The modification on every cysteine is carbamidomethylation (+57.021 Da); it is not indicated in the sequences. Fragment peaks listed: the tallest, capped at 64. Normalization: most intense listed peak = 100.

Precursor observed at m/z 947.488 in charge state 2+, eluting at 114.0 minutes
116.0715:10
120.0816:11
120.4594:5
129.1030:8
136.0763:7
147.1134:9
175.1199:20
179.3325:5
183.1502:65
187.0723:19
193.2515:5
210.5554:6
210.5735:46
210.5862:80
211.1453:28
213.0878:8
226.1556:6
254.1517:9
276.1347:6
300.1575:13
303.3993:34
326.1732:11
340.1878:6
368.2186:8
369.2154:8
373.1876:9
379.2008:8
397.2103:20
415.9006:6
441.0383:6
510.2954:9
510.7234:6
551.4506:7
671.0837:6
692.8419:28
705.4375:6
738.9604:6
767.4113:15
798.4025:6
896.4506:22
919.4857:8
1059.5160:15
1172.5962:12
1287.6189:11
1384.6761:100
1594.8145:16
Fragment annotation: 175.1199 (y1 +R) | 767.4113 (y6) | 896.4506 (y7 +E) | 1059.5160 (y8 +Y) | 1172.5962 (y9 +L) | 1287.6189 (y10 +D) | 1384.6761 (y11 +P) | 692.8419 (y11^2+) | 1594.8145 (y13 +PI) | 187.0723 (b2 +EG) | 300.1575 (b3 +I) | 397.2103 (b4 +P) | 510.2954 (b5 +I) | 379.2008 (b4-H2O) | 369.2154 (a4) | 183.1502 (int(IP-CO)) | 211.1453 (int(IP)) | 213.0878 (int(PD)) | 326.1732 (int(IPD)) | 136.0763 (imm Y)
Candidate: EGIPIPDLYETEAYKR (0.99)
PTMs: none | Calculated mass: 1892.9520 Da | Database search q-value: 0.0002 | From protein: SD01848p (CPT2, Q8MQY1) | Location: 602-617 | Precursor neutral mass: 1892.961 Da | Order not shown by the fragments: E1-G2, T11-K15

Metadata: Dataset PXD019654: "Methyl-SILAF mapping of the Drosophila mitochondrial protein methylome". Organism of origin: Drosophila melanogaster. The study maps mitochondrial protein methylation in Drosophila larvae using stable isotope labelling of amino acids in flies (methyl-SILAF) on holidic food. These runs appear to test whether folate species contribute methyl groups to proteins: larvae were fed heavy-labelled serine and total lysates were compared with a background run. The peptides result from digestion with trypsin. Ions fragmented via HCD.